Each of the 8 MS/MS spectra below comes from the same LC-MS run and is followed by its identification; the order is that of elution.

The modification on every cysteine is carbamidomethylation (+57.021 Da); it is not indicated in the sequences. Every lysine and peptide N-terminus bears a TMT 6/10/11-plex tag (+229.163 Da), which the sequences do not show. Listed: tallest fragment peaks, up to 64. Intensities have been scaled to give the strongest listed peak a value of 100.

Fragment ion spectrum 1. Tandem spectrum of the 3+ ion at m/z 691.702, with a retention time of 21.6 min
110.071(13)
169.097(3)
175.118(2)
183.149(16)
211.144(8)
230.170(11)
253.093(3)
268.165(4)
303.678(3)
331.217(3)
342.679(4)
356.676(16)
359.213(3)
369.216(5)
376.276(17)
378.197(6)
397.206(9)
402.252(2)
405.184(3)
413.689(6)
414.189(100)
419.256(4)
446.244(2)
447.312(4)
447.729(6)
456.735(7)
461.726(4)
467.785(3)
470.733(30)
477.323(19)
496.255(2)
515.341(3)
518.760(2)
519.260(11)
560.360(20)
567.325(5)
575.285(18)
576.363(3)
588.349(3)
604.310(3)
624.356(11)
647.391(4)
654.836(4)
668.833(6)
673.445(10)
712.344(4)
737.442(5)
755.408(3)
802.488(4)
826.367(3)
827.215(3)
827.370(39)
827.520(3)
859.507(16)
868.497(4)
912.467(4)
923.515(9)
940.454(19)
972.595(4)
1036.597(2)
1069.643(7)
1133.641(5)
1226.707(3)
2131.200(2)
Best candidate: ESEHDLPLGEIM(ox)TK
Match confidence: secure
Mods: oxidation on M12
Molecular formula: C84[13C]8H151N19[15N]2O30S
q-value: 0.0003
Observed mass: 2072.084 Da
Matched peaks:
110.071(13) imm H
169.097(3) ?
175.118(2) ?
183.149(16) LP-28 internal
211.144(8) LP internal
230.170(11) intact tag
253.093(3) HD internal
268.165(4) PLG internal
303.678(3) y3-18^2
331.217(3) a1
342.679(4) ?
356.676(16) b4^2
359.213(3) b1
369.216(5) ?
376.276(17) y1
378.197(6) ?
397.206(9) PLGE internal
402.252(2) ?
405.184(3) b5-18^2
413.689(6) ?
414.189(100) b5^2
419.256(4) ?
446.244(2) b2
447.312(4) ?
447.729(6) ?
456.735(7) ?
461.726(4) b6-18^2
467.785(3) ?
470.733(30) b6^2
477.323(19) y2
496.255(2) ?
515.341(3) ?
518.760(2) ?
519.260(11) b7^2
560.360(20) y3-64
567.325(5) y8^2
575.285(18) b3
576.363(3) ?
588.349(3) ?
604.310(3) b9^2
624.356(11) y3
647.391(4) ?
654.836(4) ?
668.833(6) b10^2
673.445(10) y4-64
712.344(4) b4
737.442(5) y4
755.408(3) ?
802.488(4) y5-64
826.367(3) ?
827.215(3) ?
827.370(39) b5
827.520(3) ?
859.507(16) y6-64
868.497(4) ?
912.467(4) a6
923.515(9) y6
940.454(19) b6
972.595(4) y7-64
1036.597(2) y7
1069.643(7) y8-64
1133.641(5) y8
1226.707(3) ?
2131.200(2) ?

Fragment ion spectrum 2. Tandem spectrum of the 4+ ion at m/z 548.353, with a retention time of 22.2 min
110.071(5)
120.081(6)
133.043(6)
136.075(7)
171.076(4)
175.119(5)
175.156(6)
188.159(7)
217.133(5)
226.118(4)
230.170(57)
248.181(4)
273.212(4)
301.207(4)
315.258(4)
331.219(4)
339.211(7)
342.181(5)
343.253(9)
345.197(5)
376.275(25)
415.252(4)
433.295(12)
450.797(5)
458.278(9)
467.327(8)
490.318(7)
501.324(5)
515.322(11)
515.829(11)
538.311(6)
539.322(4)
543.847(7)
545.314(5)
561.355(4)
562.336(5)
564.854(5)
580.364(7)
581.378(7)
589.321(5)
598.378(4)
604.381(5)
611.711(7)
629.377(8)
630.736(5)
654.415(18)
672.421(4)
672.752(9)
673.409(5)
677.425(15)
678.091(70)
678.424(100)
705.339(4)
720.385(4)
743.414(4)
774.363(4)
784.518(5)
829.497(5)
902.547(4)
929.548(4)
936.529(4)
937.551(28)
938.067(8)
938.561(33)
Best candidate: ALKEEVESLKK
Match confidence: probable
Mods: only the fixed ones
Molecular formula: C88[13C]16H180N18[15N]4O27
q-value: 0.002
Organism: Gallus gallus
Observed mass: 2189.383 Da
Matched peaks:
110.071(5) ?
120.081(6) ?
133.043(6) ?
136.075(7) ?
171.076(4) ?
175.119(5) ?
175.156(6) ?
188.159(7) ?
217.133(5) ?
226.118(4) ?
230.170(57) intact tag
248.181(4) ?
273.212(4) a1
301.207(4) b1
315.258(4) ?
331.219(4) ?
339.211(7) ?
342.181(5) ?
343.253(9) ?
345.197(5) ?
376.275(25) y1
415.252(4) ?
433.295(12) ?
450.797(5) b4^2
458.278(9) ?
467.327(8) y4^2
490.318(7) ?
501.324(5) ?
515.322(11) b5^2
515.829(11) ?
538.311(6) ?
539.322(4) ?
543.847(7) precursor-18^4
545.314(5) ?
561.355(4) ?
562.336(5) ?
564.854(5) b6^2
580.364(7) ?
581.378(7) y6^2
589.321(5) ?
598.378(4) ?
604.381(5) ?
611.711(7) ?
629.377(8) b7^2
630.736(5) y10^3
654.415(18) ?
672.421(4) ?
672.752(9) ?
673.409(5) ?
677.425(15) ?
678.091(70) ?
678.424(100) ?
705.339(4) ?
720.385(4) ?
743.414(4) ?
774.363(4) ?
784.518(5) ?
829.497(5) ?
902.547(4) ?
929.548(4) ?
936.529(4) ?
937.551(28) ?
938.067(8) ?
938.561(33) ?

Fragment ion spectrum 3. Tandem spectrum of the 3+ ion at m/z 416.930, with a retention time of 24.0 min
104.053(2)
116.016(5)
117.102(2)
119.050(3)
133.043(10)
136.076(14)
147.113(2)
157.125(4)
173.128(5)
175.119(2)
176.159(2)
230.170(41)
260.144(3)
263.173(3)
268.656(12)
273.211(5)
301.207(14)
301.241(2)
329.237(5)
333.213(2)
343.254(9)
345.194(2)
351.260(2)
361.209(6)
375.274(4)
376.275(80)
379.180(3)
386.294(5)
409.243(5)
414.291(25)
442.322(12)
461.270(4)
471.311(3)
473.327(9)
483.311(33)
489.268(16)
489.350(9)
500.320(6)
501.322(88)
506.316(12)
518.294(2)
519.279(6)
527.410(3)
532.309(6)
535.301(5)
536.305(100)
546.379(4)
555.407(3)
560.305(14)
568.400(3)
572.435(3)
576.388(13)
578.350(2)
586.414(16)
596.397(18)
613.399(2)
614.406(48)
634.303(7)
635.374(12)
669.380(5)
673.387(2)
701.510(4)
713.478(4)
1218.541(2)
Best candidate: ALSLVCK
Match confidence: secure
Mods: only the fixed ones
Molecular formula: C50[13C]8H103N11[15N]2O14S
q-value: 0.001
Observed mass: 1247.768 Da
Matched peaks:
104.053(2) ?
116.016(5) ?
117.102(2) ?
119.050(3) ?
133.043(10) imm C(cam)
136.076(14) ?
147.113(2) ?
157.125(4) ?
173.128(5) ?
175.119(2) ?
176.159(2) ?
230.170(41) intact tag
260.144(3) y2-17^2
263.173(3) ?
268.656(12) y2^2
273.211(5) a1
301.207(14) b1
301.241(2) ?
329.237(5) ?
333.213(2) ?
343.254(9) ?
345.194(2) ?
351.260(2) ?
361.209(6) ?
375.274(4) ?
376.275(80) y1
379.180(3) ?
386.294(5) a2
409.243(5) y5-18^2
414.291(25) b2
442.322(12) ?
461.270(4) ?
471.311(3) ?
473.327(9) a3
483.311(33) b3-18
489.268(16) ?
489.350(9) ?
500.320(6) ?
501.322(88) b3
506.316(12) ?
518.294(2) y2-18
519.279(6) y2-17
527.410(3) ?
532.309(6) ?
535.301(5) ?
536.305(100) y2
546.379(4) ?
555.407(3) ?
560.305(14) ?
568.400(3) ?
572.435(3) ?
576.388(13) ?
578.350(2) ?
586.414(16) a4
596.397(18) b4-18
613.399(2) ?
614.406(48) b4
634.303(7) ?
635.374(12) y3
669.380(5) ?
673.387(2) ?
701.510(4) ?
713.478(4) b5
1218.541(2) ?

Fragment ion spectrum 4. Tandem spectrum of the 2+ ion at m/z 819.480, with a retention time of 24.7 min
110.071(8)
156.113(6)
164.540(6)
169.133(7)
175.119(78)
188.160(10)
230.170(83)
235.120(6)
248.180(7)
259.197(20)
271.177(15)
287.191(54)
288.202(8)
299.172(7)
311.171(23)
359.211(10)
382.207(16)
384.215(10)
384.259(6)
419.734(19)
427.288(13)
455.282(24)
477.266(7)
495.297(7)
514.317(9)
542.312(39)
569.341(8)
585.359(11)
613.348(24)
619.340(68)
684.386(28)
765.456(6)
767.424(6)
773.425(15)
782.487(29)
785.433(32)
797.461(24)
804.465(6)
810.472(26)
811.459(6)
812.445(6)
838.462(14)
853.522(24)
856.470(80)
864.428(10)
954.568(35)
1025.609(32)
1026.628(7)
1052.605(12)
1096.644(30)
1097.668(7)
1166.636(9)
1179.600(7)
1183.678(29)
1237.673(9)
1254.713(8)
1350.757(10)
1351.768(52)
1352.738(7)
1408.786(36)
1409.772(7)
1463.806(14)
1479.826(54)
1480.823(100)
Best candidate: GPASAATAPVNALIR
Match confidence: secure
Mods: only the fixed ones
Molecular formula: C69[13C]4H125N20[15N]O21
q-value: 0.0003
Observed mass: 1636.945 Da
Matched peaks:
110.071(8) ?
156.113(6) ?
164.540(6) ?
169.133(7) ?
175.119(78) y1
188.160(10) ?
230.170(83) intact tag
235.120(6) ?
248.180(7) ?
259.197(20) a1
271.177(15) y2-17
287.191(54) b1
288.202(8) y2
299.172(7) NAL internal
311.171(23) PVN internal
359.211(10) ?
382.207(16) APVN internal
384.215(10) ?
384.259(6) y3-17
419.734(19) ?
427.288(13) a3
455.282(24) b3
477.266(7) ?
495.297(7) ?
514.317(9) a4
542.312(39) b4
569.341(8) y5-17
585.359(11) a5
613.348(24) b5
619.340(68) ?
684.386(28) b6
765.456(6) y7-17
767.424(6) b7-18
773.425(15) ?
782.487(29) y7
785.433(32) b7
797.461(24) ?
804.465(6) ?
810.472(26) precursor-18^2
811.459(6) ?
812.445(6) ?
838.462(14) b8-18
853.522(24) y8
856.470(80) b8
864.428(10) ?
954.568(35) y9
1025.609(32) y10
1026.628(7) ?
1052.605(12) ?
1096.644(30) y11
1097.668(7) ?
1166.636(9) b11
1179.600(7) ?
1183.678(29) y12
1237.673(9) b12
1254.713(8) y13
1350.757(10) b13
1351.768(52) y14
1352.738(7) ?
1408.786(36) ?
1409.772(7) ?
1463.806(14) ?
1479.826(54) ?
1480.823(100) ?

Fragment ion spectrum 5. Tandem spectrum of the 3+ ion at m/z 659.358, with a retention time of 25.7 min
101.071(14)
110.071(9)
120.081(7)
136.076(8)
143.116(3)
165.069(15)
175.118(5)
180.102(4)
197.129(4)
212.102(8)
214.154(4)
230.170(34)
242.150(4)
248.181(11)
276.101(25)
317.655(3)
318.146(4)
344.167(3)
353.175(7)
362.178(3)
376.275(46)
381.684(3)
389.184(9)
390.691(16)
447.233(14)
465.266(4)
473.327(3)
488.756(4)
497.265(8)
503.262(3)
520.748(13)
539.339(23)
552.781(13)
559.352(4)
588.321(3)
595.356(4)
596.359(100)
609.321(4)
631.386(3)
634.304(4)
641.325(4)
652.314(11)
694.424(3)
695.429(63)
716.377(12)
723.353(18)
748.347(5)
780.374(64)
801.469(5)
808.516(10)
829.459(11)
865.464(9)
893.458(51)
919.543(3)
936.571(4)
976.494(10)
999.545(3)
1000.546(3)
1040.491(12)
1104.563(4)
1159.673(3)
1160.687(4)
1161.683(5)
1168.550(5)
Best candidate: SM(ox)STAGLM(ox)QLVGYK
Match confidence: secure
Mods: oxidation on M2 and oxidation on M8
Molecular formula: C80[13C]8H148N18[15N]2O26S2
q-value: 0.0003
Organism: Gallus gallus
Observed mass: 1975.052 Da
Matched peaks:
101.071(14) imm Q
110.071(9) ?
120.081(7) ?
136.076(8) imm Y
143.116(3) ?
165.069(15) ?
175.118(5) ?
180.102(4) ?
197.129(4) ?
212.102(8) ?
214.154(4) QL-28 internal
230.170(34) intact tag
242.150(4) QL internal
248.181(11) ?
276.101(25) M(ox)Q internal
317.655(3) ?
318.146(4) GLM(ox) internal
344.167(3) ?
353.175(7) ?
362.178(3) ?
376.275(46) y1
381.684(3) ?
389.184(9) LM(ox)Q internal
390.691(16) ?
447.233(14) ?
465.266(4) ?
473.327(3) ?
488.756(4) ?
497.265(8) ?
503.262(3) ?
520.748(13) ?
539.339(23) y2
552.781(13) ?
559.352(4) ?
588.321(3) b4-64
595.356(4) ?
596.359(100) y3
609.321(4) ?
631.386(3) ?
634.304(4) b4-18
641.325(4) ?
652.314(11) b4
694.424(3) ?
695.429(63) y4
716.377(12) b6-64
723.353(18) b5
748.347(5) ?
780.374(64) b6
801.469(5) ?
808.516(10) y5
829.459(11) b7-64
865.464(9) a7
893.458(51) b7
919.543(3) y6-17
936.571(4) y6
976.494(10) b8-64
999.545(3) ?
1000.546(3) ?
1040.491(12) b8
1104.563(4) ?
1159.673(3) ?
1160.687(4) ?
1161.683(5) ?
1168.550(5) b9

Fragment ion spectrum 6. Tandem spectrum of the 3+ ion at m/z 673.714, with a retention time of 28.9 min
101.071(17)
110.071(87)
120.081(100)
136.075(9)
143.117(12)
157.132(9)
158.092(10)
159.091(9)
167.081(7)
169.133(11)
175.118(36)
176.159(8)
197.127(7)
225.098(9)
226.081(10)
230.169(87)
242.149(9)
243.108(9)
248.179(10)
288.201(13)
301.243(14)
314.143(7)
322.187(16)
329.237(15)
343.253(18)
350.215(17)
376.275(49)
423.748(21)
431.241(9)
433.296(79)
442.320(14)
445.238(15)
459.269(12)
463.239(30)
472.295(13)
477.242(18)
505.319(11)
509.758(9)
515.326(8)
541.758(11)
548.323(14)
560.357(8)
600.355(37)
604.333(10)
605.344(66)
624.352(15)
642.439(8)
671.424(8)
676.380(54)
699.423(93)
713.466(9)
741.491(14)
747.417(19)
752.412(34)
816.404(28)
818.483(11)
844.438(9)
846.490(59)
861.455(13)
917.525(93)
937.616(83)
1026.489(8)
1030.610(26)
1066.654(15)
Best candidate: IEQVFALQNAAGDGK
Match confidence: secure
Mods: only the fixed ones
Molecular formula: C84[13C]8H149N21[15N]2O27
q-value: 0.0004
Organism: Gallus gallus
Observed mass: 2018.120 Da
Matched peaks:
101.071(17) imm Q
110.071(87) ?
120.081(100) imm F
136.075(9) ?
143.117(12) ?
157.132(9) ?
158.092(10) ?
159.091(9) ?
167.081(7) ?
169.133(11) ?
175.118(36) ?
176.159(8) ?
197.127(7) ?
225.098(9) ?
226.081(10) ?
230.169(87) intact tag
242.149(9) LQ internal
243.108(9) QN internal
248.179(10) ?
288.201(13) ?
301.243(14) ?
314.143(7) QNA internal
322.187(16) ?
329.237(15) ?
343.253(18) b1
350.215(17) ?
376.275(49) y1
423.748(21) ?
431.241(9) ?
433.296(79) y2
442.320(14) ?
445.238(15) ?
459.269(12) ?
463.239(30) ?
472.295(13) b2
477.242(18) ?
505.319(11) ?
509.758(9) ?
515.326(8) ?
541.758(11) ?
548.323(14) y3
560.357(8) ?
600.355(37) b3
604.333(10) ?
605.344(66) y4
624.352(15) ?
642.439(8) ?
671.424(8) a4
676.380(54) y5
699.423(93) b4
713.466(9) ?
741.491(14) ?
747.417(19) y6
752.412(34) ?
816.404(28) ?
818.483(11) ?
844.438(9) y7-17
846.490(59) b5
861.455(13) y7
917.525(93) b6
937.616(83) ?
1026.489(8) ?
1030.610(26) b7
1066.654(15) ?

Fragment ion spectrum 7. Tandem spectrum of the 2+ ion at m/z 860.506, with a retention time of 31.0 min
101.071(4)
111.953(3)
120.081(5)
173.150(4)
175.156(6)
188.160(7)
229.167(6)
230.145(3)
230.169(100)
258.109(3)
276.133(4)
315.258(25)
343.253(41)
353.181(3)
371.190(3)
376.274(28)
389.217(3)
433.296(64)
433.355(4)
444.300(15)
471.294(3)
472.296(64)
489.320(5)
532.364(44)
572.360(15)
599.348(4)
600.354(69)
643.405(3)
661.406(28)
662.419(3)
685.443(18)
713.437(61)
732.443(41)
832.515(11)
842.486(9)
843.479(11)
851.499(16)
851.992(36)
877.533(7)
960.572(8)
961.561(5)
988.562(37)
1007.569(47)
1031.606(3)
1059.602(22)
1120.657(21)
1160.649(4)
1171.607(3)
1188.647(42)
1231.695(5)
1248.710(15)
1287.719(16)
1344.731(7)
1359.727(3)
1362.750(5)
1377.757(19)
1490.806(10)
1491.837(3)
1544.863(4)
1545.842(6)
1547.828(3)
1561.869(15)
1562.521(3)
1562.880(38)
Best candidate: LEQLFQAEVGK
Match confidence: secure
Mods: only the fixed ones
Molecular formula: C73[13C]8H132N16[15N]2O22
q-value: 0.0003
Organism: Gallus gallus
Observed mass: 1718.997 Da
Matched peaks:
101.071(4) imm Q
111.953(3) ?
120.081(5) imm F
173.150(4) ?
175.156(6) ?
188.160(7) ?
229.167(6) ?
230.145(3) ?
230.169(100) intact tag
258.109(3) EQ internal
276.133(4) FQ internal
315.258(25) a1
343.253(41) b1
353.181(3) EQL-18 internal
371.190(3) EQL internal
376.274(28) y1
389.217(3) QLF internal
433.296(64) y2
433.355(4) ?
444.300(15) a2
471.294(3) ?
472.296(64) b2
489.320(5) ?
532.364(44) y3
572.360(15) a3
599.348(4) ?
600.354(69) b3
643.405(3) ?
661.406(28) y4
662.419(3) ?
685.443(18) a4
713.437(61) b4
732.443(41) y5
832.515(11) ?
842.486(9) ?
843.479(11) b5-17
851.499(16) precursor-18^2
851.992(36) precursor-17^2
877.533(7) ?
960.572(8) a6
961.561(5) ?
988.562(37) b6
1007.569(47) y7
1031.606(3) a7
1059.602(22) b7
1120.657(21) y8
1160.649(4) a8
1171.607(3) b8-17
1188.647(42) b8
1231.695(5) y9-17
1248.710(15) y9
1287.719(16) b9
1344.731(7) b10
1359.727(3) ?
1362.750(5) ?
1377.757(19) y10
1490.806(10) ?
1491.837(3) ?
1544.863(4) ?
1545.842(6) ?
1547.828(3) ?
1561.869(15) ?
1562.521(3) ?
1562.880(38) ?

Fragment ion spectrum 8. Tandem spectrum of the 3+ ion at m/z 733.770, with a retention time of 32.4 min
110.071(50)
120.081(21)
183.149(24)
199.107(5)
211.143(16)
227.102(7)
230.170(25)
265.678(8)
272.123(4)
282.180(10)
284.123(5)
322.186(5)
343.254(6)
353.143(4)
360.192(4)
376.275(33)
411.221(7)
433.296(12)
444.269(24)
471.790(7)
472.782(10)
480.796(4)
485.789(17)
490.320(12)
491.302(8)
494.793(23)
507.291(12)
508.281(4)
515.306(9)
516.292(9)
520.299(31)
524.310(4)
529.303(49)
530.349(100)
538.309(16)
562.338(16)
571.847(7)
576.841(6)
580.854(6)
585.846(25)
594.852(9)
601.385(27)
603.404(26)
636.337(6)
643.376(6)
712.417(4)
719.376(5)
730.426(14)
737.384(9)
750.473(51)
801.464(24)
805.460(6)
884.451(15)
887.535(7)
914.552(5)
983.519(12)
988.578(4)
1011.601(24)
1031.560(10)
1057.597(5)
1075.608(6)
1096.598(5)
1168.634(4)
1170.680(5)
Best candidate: LFIFHTSLPIAEAPGK
Match confidence: secure
Mods: only the fixed ones
Molecular formula: C100[13C]8H169N21[15N]2O25
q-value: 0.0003
Organism: Gallus gallus
Observed mass: 2198.288 Da
Matched peaks:
110.071(50) imm H
120.081(21) imm F
183.149(24) LP-28 internal
199.107(5) ?
211.143(16) LP internal
227.102(7) ?
230.170(25) intact tag
265.678(8) y3^2
272.123(4) AEA internal
282.180(10) PIA internal
284.123(5) ?
322.186(5) ?
343.254(6) b1
353.143(4) ?
360.192(4) ?
376.275(33) y1
411.221(7) PIAE internal
433.296(12) y2
444.269(24) b5^2
471.790(7) ?
472.782(10) ?
480.796(4) ?
485.789(17) b6-18^2
490.320(12) b2
491.302(8) ?
494.793(23) b6^2
507.291(12) ?
508.281(4) ?
515.306(9) ?
516.292(9) ?
520.299(31) ?
524.310(4) ?
529.303(49) b7-18^2
530.349(100) y3
538.309(16) b7^2
562.338(16) ?
571.847(7) ?
576.841(6) ?
580.854(6) ?
585.846(25) b8-18^2
594.852(9) b8^2
601.385(27) y4
603.404(26) b3
636.337(6) ?
643.376(6) b9^2
712.417(4) y5-18
719.376(5) ?
730.426(14) y5
737.384(9) ?
750.473(51) b4
801.464(24) y6
805.460(6) ?
884.451(15) ?
887.535(7) b5
914.552(5) y7
983.519(12) ?
988.578(4) b6
1011.601(24) y8
1031.560(10) ?
1057.597(5) b7-18
1075.608(6) b7
1096.598(5) ?
1168.634(4) ?
1170.680(5) b8-18

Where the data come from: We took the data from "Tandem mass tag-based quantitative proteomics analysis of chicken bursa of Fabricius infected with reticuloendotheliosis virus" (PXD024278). This sample is of Gallus gallus origin. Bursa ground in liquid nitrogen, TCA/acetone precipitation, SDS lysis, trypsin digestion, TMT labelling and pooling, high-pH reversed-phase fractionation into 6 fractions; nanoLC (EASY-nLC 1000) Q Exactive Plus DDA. Experimental condition: strain: specific-pathogen-free chicken; material: bursa of Fabricius; fraction: 5. Peptides were generated by digestion with trypsin. Data were collected with HCD fragmentation on Q Exactive Plus.